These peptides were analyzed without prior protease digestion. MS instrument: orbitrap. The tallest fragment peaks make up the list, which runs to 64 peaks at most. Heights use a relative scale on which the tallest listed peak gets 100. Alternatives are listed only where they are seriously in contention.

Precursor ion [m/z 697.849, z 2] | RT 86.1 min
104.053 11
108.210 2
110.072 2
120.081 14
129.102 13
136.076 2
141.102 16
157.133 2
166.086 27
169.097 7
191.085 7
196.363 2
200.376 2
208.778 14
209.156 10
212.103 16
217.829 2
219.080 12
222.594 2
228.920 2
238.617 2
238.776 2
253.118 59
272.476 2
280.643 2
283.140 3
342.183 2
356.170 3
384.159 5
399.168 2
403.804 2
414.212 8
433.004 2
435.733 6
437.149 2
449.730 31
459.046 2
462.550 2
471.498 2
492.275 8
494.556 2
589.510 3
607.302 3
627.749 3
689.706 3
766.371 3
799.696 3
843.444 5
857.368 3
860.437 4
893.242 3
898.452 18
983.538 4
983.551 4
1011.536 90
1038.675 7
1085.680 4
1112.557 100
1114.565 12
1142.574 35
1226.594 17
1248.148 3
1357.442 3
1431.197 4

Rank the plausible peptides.
APNPYRQAIMSF (confidence 0.99)

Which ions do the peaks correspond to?
104.053 (imm M) | 120.081 (imm F) | 136.076 (imm Y) | 141.102 (a2+) | 166.086 (y1+) | 169.097 (b2+) | 191.085 (internal MS-CO) | 212.103 (internal PN) | 219.080 (internal MS) | 253.118 (y2+) | 283.140 (b3+) | 384.159 (y3+) | 414.212 (b7++) | 449.730 (b8++) | 898.452 (b8+) | 983.538 (a9+) | 1011.536 (b9+) | 1112.557 (y9+) | 1142.574 (b10+) | 1226.594 (y10+)

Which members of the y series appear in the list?
y1, y2, y3, y9 and y10.